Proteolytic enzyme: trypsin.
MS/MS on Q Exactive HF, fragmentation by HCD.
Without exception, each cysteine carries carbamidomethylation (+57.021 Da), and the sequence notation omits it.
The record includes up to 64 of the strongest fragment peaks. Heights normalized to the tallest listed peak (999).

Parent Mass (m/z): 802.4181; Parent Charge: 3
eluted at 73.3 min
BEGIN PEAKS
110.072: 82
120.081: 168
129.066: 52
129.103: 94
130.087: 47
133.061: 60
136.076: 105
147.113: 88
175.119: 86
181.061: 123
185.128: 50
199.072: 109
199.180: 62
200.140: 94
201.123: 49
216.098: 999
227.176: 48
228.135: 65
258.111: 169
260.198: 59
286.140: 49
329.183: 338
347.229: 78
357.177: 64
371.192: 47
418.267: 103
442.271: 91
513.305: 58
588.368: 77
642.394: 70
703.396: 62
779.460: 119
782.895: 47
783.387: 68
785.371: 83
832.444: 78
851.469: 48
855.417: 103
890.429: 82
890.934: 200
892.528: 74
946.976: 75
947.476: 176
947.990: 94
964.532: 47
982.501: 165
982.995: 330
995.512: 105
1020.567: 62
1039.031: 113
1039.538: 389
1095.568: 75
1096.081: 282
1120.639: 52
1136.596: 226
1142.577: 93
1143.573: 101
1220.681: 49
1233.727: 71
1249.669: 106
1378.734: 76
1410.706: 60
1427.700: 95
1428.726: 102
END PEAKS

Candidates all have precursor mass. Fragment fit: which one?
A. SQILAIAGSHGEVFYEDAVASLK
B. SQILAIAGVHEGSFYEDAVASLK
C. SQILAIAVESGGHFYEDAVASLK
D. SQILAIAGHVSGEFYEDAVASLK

SQILAIAGSHGEVFYEDAVASLK, labeled A. b and y ions matched to peaks: 20 for A, 18 for B, 18 for C and 18 for D.

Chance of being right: 0.99
Peaks accounted for:
m/z 216.098: b2+
m/z 329.183: b3+
m/z 982.995: y19++ 13C
m/z 120.081: imm(F)
m/z 982.501: y19++
m/z 1039.031: y20++
m/z 199.072: b2-NH3+
m/z 136.076: imm(Y)
m/z 995.512: y9+
m/z 418.267: y4+
m/z 1143.573: y10+ 13C
m/z 1427.700: y13+
m/z 129.103: y1-H2O+
m/z 1142.577: y10+
m/z 442.271: b4+
m/z 147.113: y1+
m/z 110.072: imm(H)
m/z 890.429: y17++
m/z 347.229: y3+
m/z 832.444: y8+
m/z 588.368: y6+
m/z 1095.568: y21++
m/z 946.976: y18++
m/z 357.177: internal DAVA
m/z 199.180: internal IL-CO
m/z 703.396: y7+
m/z 1410.706: y13-NH3+
m/z 260.198: y2+
m/z 513.305: b5+
m/z 129.066: internal AG
m/z 185.128: internal LA
m/z 201.123: y4-NH3++
m/z 286.140: internal GEV
m/z 227.176: internal IL
m/z 782.895: y14++
m/z 130.087: y1-NH3+